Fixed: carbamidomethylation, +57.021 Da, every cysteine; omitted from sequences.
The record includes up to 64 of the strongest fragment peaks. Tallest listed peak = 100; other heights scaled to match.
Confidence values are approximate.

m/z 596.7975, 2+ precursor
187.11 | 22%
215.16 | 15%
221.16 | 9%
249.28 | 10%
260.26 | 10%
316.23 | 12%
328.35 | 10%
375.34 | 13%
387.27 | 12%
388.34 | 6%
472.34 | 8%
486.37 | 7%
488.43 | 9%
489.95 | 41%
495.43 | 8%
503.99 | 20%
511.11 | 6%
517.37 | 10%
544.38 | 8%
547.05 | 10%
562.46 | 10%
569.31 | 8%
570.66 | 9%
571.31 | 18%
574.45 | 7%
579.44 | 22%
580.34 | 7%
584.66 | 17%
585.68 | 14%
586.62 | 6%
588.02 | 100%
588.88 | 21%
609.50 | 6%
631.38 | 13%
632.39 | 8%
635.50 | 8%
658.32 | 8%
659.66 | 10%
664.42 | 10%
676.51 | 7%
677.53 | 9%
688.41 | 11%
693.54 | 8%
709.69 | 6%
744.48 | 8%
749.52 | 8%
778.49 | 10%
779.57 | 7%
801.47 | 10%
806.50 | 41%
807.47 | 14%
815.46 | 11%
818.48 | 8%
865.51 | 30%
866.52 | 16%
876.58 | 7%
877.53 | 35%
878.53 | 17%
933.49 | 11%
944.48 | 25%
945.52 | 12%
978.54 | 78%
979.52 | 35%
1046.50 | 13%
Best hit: DAEAGNFLDIK, confident
Calculated mass: 1191.5772 Da
Precursor error: +2.7 ppm
Bonds covered: 9 of 10
Taxon: Magallana gigas
Observed mass: 1191.580 Da
Residues the ladder does not order: D1-A2
Peak assignments:
187.11 | 22% b2+
215.16 | 15% ?
221.16 | 9% ?
249.28 | 10% ?
260.26 | 10% y2+
316.23 | 12% b3+
328.35 | 10% ?
375.34 | 13% y3+
387.27 | 12% b4+
388.34 | 6% ?
472.34 | 8% ?
486.37 | 7% ?
488.43 | 9% y4+
489.95 | 41% ?
495.43 | 8% ?
503.99 | 20% y9++
511.11 | 6% ?
517.37 | 10% ?
544.38 | 8% ?
547.05 | 10% ?
562.46 | 10% ?
569.31 | 8% ?
570.66 | 9% ?
571.31 | 18% ?
574.45 | 7% ?
579.44 | 22% ?
580.34 | 7% ?
584.66 | 17% ?
585.68 | 14% ?
586.62 | 6% ?
588.02 | 100% precursor-H2O++
588.88 | 21% ?
609.50 | 6% ?
631.38 | 13% ?
632.39 | 8% ?
635.50 | 8% y5+
658.32 | 8% ?
659.66 | 10% ?
664.42 | 10% ?
676.51 | 7% ?
677.53 | 9% ?
688.41 | 11% b7-NH3+
693.54 | 8% ?
709.69 | 6% ?
744.48 | 8% ?
749.52 | 8% y6+
778.49 | 10% ?
779.57 | 7% ?
801.47 | 10% b8-NH3+
806.50 | 41% y7+
807.47 | 14% y7+ M+1
815.46 | 11% ?
818.48 | 8% b8+
865.51 | 30% ?
866.52 | 16% ?
876.58 | 7% ?
877.53 | 35% y8+
878.53 | 17% y8+ M+1
933.49 | 11% b9+
944.48 | 25% ?
945.52 | 12% ?
978.54 | 78% ?
979.52 | 35% ?
1046.50 | 13% b10+

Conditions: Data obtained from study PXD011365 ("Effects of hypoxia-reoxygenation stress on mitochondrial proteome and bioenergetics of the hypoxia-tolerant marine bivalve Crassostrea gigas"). Sample species: Magallana gigas. The study asks how hypoxia-reoxygenation stress changes mitochondrial function and the mitochondrial proteome and phosphoproteome of the hypoxia-tolerant Pacific oyster. Gill mitochondria from oysters exposed to normoxia (control), 24 h hypoxia, or hypoxia followed by 1 h reoxygenation were analysed. Total mitochondrial proteome (n=3 per condition) and phosphoprotein-enriched fractions (n=5 per condition) were measured. The sample: material: gill mitochondria; extract: phosphoprotein-enriched mitochondrial proteins. Enzymatic digestion was performed using trypsin. Low-resolution MS/MS; allow 0.5 m/z on fragment masses.